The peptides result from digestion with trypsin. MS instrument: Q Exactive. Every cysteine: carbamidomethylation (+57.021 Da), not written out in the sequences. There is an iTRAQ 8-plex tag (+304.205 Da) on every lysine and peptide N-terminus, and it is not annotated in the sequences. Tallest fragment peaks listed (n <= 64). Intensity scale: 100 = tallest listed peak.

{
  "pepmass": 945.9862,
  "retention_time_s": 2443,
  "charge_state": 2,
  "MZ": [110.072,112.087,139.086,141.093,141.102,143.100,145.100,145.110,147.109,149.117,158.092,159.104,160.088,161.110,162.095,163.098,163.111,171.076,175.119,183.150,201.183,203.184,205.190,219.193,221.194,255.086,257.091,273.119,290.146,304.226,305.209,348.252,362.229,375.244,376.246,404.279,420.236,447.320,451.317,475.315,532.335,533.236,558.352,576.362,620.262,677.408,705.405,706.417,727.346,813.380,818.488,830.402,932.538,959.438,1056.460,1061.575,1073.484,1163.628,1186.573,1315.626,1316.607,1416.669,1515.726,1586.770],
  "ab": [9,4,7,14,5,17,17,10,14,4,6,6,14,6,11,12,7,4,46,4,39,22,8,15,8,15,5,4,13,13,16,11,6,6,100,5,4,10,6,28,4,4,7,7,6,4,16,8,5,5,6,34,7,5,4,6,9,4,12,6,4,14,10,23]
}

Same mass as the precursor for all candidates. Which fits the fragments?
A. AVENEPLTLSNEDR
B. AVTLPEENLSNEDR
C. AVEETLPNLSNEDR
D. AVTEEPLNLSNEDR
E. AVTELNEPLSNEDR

AVTELNEPLSNEDR, listed as E. Match counts for b and y ions: 8 for A, 10 for B, 8 for C, 12 for D and 18 for E.

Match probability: 99%
Matched peaks: Imm-R-NH3 (112.087), y(1)-NH3 (158.092), y(1) (175.119), y(2)-NH3 (273.119), y(2) (290.146), a(1) (348.252), b(1) (376.246), a(2) (447.320), b(2) (475.315), y(4) (533.236), b(3)-H2O (558.352), b(3) (576.362), y(5) (620.262), a(4) (677.408), b(4) (705.405), y(7)-NH3 (813.380), b(5) (818.488), y(7) (830.402), b(6) (932.538), y(8) (959.438), y(9)-NH3 (1056.460), b(7) (1061.575), y(9) (1073.484), y(10) (1186.573), y(11) (1315.626), y(12) (1416.669), y(13) (1515.726)